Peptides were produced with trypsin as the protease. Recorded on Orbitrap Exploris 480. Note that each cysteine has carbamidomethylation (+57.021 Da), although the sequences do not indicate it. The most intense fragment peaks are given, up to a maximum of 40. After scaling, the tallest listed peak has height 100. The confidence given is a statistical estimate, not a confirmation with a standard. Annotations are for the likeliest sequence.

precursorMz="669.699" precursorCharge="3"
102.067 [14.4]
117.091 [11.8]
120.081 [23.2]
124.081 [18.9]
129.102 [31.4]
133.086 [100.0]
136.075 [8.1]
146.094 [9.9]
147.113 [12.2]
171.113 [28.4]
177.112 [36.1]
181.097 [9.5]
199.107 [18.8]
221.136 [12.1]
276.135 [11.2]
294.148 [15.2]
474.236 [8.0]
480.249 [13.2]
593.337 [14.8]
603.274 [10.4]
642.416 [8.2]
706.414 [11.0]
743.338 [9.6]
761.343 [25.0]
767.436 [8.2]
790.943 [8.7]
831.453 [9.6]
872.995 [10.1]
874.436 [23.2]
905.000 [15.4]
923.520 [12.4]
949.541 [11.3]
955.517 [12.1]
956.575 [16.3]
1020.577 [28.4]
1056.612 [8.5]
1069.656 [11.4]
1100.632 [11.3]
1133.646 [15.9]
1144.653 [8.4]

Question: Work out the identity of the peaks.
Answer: Imm-F at 120.081 | y1-H2O at 129.102 | y1 at 147.113 | a2 at 171.113 | b2-H2O at 181.097 | b2 at 199.107 | int. FQ at 276.135 | y2 at 294.148 | b4 at 474.236 | y4 at 480.249 | y5 at 593.337 | b5 at 603.274 | y6-CH4SO at 642.416 | y6 at 706.414 | b7-H2O at 743.338 | b7 at 761.343 | y14²⁺ at 767.436 | y15²⁺ at 831.453 | y16-CH4SO²⁺ at 872.995 | b8 at 874.436 | y16²⁺ at 905.000 | y17-CH4SO²⁺ at 923.520 | y8 at 949.541 | y17²⁺ at 955.517 | y9-CH4SO at 956.575 | y9 at 1020.577 | y10-CH4SO at 1069.656 | y10 at 1133.646

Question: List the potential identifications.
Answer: PTFQESALIADKLLSVM(ox)K (prob. 0.99)

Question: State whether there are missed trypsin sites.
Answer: Uncut after K12; total 1.